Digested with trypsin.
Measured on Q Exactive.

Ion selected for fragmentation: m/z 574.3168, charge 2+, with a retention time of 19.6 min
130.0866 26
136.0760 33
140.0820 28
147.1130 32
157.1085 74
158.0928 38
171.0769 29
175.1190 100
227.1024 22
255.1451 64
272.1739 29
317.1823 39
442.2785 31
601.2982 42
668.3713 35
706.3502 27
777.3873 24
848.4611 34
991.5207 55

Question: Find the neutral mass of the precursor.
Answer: That works out to 1146.619 Da: (m/z − 1.00728) × 2.

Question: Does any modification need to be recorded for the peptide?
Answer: No, there is none to report.

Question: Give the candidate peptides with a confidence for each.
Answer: RPPEPEAVPR
Posterior probability: 0.99
Alternative assignments: none

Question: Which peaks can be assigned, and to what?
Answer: 157.1085 y1-H2O, 158.0928 y1-NH3, 175.1190 y1, 227.1024 int(PE), 255.1451 y2-NH3, 272.1739 y2, 442.2785 y4, 668.3713 y6, 706.3502 b6, 777.3873 b7, 991.5207 y9

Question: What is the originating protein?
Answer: Fibulin-2 (FBLN2, F6YCN2), residues 565 to 574.

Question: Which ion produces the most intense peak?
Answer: It is y1 at m/z 175.1190: the last residue (R), charge 1+.

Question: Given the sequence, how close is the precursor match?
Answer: Expected m/z 574.3146; deviation +3.9 ppm.

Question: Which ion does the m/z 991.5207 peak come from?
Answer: mz=991.5207; ion=y9; description=the last 9 residues (PPEPEAVPR), charge 1+